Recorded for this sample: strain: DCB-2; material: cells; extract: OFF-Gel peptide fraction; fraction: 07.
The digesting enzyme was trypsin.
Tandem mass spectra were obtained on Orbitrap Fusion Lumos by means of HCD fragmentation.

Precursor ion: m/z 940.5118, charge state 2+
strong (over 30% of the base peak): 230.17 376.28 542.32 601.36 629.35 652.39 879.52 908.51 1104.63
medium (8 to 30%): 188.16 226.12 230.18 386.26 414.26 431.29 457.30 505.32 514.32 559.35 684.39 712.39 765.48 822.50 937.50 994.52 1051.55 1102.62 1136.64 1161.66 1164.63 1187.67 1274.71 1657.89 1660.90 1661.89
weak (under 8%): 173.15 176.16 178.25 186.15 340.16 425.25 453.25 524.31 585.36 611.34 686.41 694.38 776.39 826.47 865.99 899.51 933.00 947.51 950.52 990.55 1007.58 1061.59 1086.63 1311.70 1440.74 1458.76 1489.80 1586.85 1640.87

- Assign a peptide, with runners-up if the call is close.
  (+229.16)-PSQSM(+15.99)PQGGIFEK(+229.16)
Certainty: 99%

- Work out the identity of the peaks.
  {"y1": 376.28, "y2": 505.32, "y3": 652.39, "y4": 765.48, "y5": 822.50, "y6": 879.52, "y7": 1007.58, "y8": 1104.63, "b2": 414.26, "b3": 542.32, "b4": 629.35, "b5": 776.39, "y7-NH3": 990.55, "y8-H2O": 1086.63, "y9-CH4SO": 1187.67, "y10-CH4SO": 1274.71, "y12-CH4SO": 1489.80, "b3-H2O": 524.31, "b4-H2O": 611.34, "b5-CH4SO": 712.39, "b7-CH4SO": 937.50, "b8-CH4SO": 994.52, "b9-CH4SO": 1051.55, "b10-CH4SO": 1164.63, "b11-CH4SO": 1311.70, "b12-CH4SO": 1440.74, "a2": 386.26, "a3": 514.32, "a4": 601.36, "precursor-CH4SO^2": 908.51, "int. PQ": 226.12, "int. PQGG": 340.16, "int. PQGGI": 453.25, "tag ion": 230.17}

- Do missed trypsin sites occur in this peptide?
  The peptide contains none.